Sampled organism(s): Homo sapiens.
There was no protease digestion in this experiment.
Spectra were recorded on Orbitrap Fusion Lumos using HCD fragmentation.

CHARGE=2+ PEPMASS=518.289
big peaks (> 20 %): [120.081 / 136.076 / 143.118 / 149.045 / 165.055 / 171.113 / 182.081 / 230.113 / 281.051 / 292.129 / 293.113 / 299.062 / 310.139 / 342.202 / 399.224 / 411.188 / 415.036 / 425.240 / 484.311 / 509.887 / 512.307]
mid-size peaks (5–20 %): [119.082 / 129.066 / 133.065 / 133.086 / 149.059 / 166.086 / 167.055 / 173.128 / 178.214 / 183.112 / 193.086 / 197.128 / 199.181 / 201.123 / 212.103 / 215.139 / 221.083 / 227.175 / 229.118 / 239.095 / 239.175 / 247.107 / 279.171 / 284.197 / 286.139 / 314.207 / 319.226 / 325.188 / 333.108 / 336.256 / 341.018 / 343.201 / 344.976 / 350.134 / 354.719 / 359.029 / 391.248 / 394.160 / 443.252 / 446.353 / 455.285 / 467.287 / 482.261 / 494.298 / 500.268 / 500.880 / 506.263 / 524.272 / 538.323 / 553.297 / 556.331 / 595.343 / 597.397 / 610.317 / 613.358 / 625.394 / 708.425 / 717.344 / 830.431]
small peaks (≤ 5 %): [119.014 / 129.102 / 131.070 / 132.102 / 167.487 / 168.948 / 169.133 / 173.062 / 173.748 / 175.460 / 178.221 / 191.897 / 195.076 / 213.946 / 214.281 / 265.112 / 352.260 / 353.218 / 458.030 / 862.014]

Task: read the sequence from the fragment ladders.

The precursor m/z of 518.289 at charge 2+ translates to a neutral mass of 1034.563 Da.

The y ions, taken from the C-terminus, build up from water plus a proton (19.018):
y1 182.081: +163.063 = Y
y2 310.139: +128.058 = Q
y3 411.188: +101.049 = T
y4 524.272: +113.084 = L/I
The gap from the last y ion to the whole peptide (MH+) is 511.30, which corresponds to residues left unassigned

b series, reading in from the N-terminus, initial value a proton (1.007):
b2 171.113: +170.106 = a gap that may be A + V, or G + L/I (this step gives no order)
b3 284.197: +113.084 = L/I
b4 399.224: +115.027 = D
b5 512.307: +113.083 = L/I
b6 625.394: +113.087 = L/I
Last b ion to whole peptide (MH+, less water): 392.17 = residues left unassigned

The steps fix {170.106}LDLLTQY, where a mass stands for residues that they leave open. L stands for leucine or isoleucine, which have the same mass.

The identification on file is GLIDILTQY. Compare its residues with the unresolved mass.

170.106: GL, 170.106 by calculation
Total: 1034.565 Da calculated, 1034.563 Da from the precursor.

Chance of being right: 99%
Explained peaks: 136.076 imm. Y; 143.118 a2; 171.113 b2; 182.081 y1; 284.197 b3; 292.129 y2-H2O; 293.113 y2-NH3; 310.139 y2; 342.202 LID internal; 394.160 y3-NH3; 399.224 b4; 411.188 y3; 443.252 DILT internal; 455.285 LIDI internal; 484.311 a5; 494.298 b5-H2O; 506.263 y4-H2O; 512.307 b5; 524.272 y4; 597.397 a6; 625.394 b6; 708.425 b7-H2O